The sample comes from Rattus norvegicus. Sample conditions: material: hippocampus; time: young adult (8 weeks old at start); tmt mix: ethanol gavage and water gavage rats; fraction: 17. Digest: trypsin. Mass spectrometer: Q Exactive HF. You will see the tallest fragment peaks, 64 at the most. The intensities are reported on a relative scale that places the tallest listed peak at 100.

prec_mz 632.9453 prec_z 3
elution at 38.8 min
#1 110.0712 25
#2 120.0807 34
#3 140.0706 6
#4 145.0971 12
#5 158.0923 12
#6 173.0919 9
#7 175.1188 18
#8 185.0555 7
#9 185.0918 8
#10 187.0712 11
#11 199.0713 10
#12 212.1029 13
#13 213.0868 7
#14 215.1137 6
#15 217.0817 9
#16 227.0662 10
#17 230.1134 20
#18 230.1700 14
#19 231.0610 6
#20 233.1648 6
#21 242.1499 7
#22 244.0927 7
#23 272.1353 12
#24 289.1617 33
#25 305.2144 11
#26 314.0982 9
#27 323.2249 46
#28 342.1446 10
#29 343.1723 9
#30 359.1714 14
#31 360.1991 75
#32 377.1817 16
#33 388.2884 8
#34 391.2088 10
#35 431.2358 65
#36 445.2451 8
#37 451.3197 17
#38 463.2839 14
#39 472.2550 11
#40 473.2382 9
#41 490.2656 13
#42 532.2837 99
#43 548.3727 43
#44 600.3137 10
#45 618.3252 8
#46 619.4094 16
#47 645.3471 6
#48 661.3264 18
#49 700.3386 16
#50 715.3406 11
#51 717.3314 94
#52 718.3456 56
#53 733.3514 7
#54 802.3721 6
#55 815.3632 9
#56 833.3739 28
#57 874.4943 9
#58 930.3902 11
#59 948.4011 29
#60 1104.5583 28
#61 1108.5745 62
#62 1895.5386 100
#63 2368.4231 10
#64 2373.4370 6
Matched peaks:
175.1188,y1+
289.1617,y3+
360.1991,y4+
431.2358,y5+
532.2837,y6+
661.3264,y7+
718.3456,y8+
833.3739,y9+
948.4011,y10+
230.1134,b2+
377.1817,b3+
490.2656,b4+
618.3252,b5+
733.3514,b6+
158.0923,y1-NH3+
215.1137,y2-NH3+
272.1353,y3-NH3+
343.1723,y4-NH3+
700.3386,y8-H2O+
815.3632,y9-H2O+
930.3902,y10-H2O+
212.1029,b2-H2O+
213.0868,b2-NH3+
359.1714,b3-H2O+
472.2550,b4-H2O+
473.2382,b4-NH3+
600.3137,b5-H2O+
715.3406,b6-H2O+
802.3721,b7-H2O+
145.0971,int. TA-CO
173.0919,int. TA
187.0712,int. GE
199.0713,int. SE-H2O
217.0817,int. SE
231.0610,int. DD
242.1499,int. LQ
244.0927,int. QD
120.0807,imm F
Matches:
  QTFLQDSEDDGETAAGGR: 99%
Modifications: none | Molecular formula: C76H117N23O34 | Protein match: Protein IMPACT (Impact, Q5GFD9) | Location: 228-245 | Neutral mass: 1895.814 Da | Order taken from the database: Q1-T2, S7-E8